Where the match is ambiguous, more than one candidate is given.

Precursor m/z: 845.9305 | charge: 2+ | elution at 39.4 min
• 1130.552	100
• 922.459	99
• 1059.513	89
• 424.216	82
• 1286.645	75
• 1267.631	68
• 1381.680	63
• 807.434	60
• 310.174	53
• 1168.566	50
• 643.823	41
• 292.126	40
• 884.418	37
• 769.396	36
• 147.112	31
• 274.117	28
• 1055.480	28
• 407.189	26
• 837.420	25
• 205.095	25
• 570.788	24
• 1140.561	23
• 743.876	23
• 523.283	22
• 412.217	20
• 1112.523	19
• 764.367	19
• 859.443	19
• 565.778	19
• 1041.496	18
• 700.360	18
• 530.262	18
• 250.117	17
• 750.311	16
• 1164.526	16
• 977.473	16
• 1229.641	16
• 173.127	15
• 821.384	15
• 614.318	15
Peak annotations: 147.112 [y1], 310.174 [y2], 424.216 [y3], 523.283 [y4], 807.434 [y7], 922.459 [y8], 1059.513 [y9], 530.262 [y9²⁺], 1130.552 [y10], 565.778 [y10²⁺], 1286.645 [y12], 643.823 [y12²⁺], 700.360 [y13²⁺], 743.876 [y14²⁺], 205.095 [b2], 292.126 [b3], 769.396 [b8], 884.418 [b9], 1055.480 [b11], 1168.566 [b12], 1267.631 [b13], 1381.680 [b14], 407.189 [y3-NH3], 274.117 [b3-H2O], 614.318 [b7-H2O], 764.367 [b15-NH3²⁺], 837.420 [p-NH3²⁺]
Top hit: FGSIGVAHN[Deamidated]GNLVNYK
Probability correct: 0.98
Runners-up: nothing close
Modifications: deamidation on N9
Theoretical neutral mass: 1689.8475 Da
Precursor error: -0.6 ppm
Matched intensity: 83%
Cleavages seen: 12 of 15

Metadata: Material from Arabidopsis thaliana was analysed. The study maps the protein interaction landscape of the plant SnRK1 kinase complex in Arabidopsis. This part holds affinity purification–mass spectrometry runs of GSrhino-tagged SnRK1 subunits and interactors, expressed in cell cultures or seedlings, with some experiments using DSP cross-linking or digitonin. The proteins had been digested by trypsin.